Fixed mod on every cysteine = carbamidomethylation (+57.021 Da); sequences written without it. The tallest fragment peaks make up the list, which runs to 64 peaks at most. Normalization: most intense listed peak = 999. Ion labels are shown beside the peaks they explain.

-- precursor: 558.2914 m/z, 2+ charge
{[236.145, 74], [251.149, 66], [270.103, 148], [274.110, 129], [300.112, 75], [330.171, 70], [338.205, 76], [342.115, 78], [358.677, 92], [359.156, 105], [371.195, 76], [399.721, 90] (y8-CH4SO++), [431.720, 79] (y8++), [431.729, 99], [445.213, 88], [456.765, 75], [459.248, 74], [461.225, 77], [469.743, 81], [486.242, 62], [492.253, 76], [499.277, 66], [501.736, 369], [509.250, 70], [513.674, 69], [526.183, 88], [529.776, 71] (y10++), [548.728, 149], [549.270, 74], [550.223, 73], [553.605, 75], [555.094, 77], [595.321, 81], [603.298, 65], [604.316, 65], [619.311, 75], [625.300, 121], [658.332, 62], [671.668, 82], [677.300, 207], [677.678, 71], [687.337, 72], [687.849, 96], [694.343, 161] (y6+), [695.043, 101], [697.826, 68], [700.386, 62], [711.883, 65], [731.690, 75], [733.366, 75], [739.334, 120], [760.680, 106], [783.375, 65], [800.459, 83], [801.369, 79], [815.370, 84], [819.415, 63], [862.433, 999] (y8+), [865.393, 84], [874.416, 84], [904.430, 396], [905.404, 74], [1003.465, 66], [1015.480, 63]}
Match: GPVPASEM(ox)ALK
Confidence: 0.90
Molecular formula: C48H82N12O16S; Monoisotopic mass: 1114.5692 Da; Precursor error: -0.9 ppm; Backbone bonds with an ion: 3 of 10; Protein's organism: Candidatus Lokiarchaeum

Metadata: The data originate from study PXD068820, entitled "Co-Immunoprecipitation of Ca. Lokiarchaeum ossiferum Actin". The biological source of the sample is Candidatus Lokiarchaeum ossiferum. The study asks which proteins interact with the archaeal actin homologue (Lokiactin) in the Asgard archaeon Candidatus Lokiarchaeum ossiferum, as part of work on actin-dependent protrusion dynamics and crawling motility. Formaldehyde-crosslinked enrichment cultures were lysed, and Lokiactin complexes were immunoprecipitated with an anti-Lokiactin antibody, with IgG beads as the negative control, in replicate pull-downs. Experimental condition: material: formaldehyde-crosslinked cell lysate; treatment: anti-Lokiactin antibody pull-down; extract: immunoprecipitation, on-bead digest. Digested with trypsin. Which instrument? timsTOF HT.